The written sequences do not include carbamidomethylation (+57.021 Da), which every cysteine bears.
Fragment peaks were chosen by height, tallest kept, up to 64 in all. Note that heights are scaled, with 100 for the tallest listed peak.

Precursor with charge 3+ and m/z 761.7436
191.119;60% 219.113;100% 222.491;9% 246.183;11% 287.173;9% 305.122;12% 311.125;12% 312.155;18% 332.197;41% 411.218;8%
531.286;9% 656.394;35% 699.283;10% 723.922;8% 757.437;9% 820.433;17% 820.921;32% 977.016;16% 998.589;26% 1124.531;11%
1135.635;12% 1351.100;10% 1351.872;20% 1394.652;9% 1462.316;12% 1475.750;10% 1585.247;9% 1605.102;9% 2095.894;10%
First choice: FALAGAIGCSVTHGALTPVDVVK
Confidence: highly likely
Lower-ranked matches: nothing close
Mods: only the fixed ones; Theoretical neutral mass: 2282.2093 Da; Precursor mass error: -0.1 ppm; Backbone bonds with an ion: 9 of 22; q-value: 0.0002; Measured neutral mass: 2282.209 Da; Stretches of unproven order: F1-A2, A4-A6, G8-T12, G14-L16, P18-V21, V22-K23
Peak assignments:
191.12,a2
219.11,b2
246.18,y2
312.16,internal PVD
332.20,b3
531.29,b6
656.39,y6
757.44,y7
820.43,y16++
998.59,y10
1135.64,y11

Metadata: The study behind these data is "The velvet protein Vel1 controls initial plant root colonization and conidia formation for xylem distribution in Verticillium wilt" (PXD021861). The biological material was derived from Verticillium dahliae JR2. Conditions of this sample: strain: JR2; material: mycelium; medium: potato dextrose medium; time: 72 h growth; extract: GFP-Trap affinity pull-down. The digest was prepared with trypsin. The mass spectrometer was Q Exactive HF. Note that fragments of known charge are reported as if singly charged.